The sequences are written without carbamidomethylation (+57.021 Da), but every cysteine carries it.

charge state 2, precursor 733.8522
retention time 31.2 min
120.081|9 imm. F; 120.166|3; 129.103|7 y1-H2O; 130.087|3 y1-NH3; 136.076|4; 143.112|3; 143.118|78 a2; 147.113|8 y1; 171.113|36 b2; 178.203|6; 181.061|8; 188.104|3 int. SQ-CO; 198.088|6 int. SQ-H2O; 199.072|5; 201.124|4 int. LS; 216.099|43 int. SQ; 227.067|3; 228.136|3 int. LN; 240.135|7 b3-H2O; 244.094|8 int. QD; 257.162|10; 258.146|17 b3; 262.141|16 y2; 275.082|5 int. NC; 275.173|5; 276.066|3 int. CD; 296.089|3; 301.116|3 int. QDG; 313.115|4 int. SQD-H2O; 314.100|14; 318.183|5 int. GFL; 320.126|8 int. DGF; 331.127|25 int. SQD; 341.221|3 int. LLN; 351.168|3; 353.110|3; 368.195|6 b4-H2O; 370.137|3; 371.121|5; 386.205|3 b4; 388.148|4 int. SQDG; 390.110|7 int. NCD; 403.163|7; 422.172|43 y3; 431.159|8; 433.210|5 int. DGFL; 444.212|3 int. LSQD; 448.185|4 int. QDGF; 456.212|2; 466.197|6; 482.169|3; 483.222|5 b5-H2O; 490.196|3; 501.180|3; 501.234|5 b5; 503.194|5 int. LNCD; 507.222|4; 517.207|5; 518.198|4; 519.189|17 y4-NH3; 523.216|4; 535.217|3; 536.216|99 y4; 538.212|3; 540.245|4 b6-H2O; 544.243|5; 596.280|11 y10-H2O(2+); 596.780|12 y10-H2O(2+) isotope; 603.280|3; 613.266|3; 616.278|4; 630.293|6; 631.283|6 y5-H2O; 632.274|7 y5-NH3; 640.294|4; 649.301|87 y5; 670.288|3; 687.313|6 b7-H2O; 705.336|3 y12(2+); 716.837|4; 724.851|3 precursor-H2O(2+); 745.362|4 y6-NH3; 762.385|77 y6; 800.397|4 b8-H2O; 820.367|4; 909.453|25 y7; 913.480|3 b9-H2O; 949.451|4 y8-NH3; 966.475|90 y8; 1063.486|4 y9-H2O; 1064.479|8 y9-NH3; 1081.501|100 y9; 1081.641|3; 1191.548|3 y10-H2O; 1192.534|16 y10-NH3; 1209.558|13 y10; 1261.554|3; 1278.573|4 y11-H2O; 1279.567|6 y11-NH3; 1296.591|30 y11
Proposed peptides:
1. GLSQDGFLLNCDK: 99%
PTMs: only the fixed ones
Formula: C62H99N17O22S
Mass error: +1.9 ppm
Intensity explained: 86%
Cleavages seen: 12 of 12
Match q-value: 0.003
Protein match: Histone-lysine N-methyltransferase SETD5 (SETD5, Q9C0A6)
Species: Homo sapiens
Neutral mass: 1465.690 Da
Cleavage: one end was not made by the enzyme

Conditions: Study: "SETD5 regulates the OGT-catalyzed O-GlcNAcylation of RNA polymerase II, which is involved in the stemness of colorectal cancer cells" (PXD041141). Species: Homo sapiens. Experimental condition: material: cells; genotype: overexpression of Flag-tagged SETD5 and OGT; treatment: Thiamet-G (OGA inhibitor); extract: anti-FLAG immunoprecipitation, SETD5 gel band in-gel tryptic digest. Proteolytic enzyme: trypsin. Instrument: Orbitrap Fusion Lumos (fragmentation by HCD).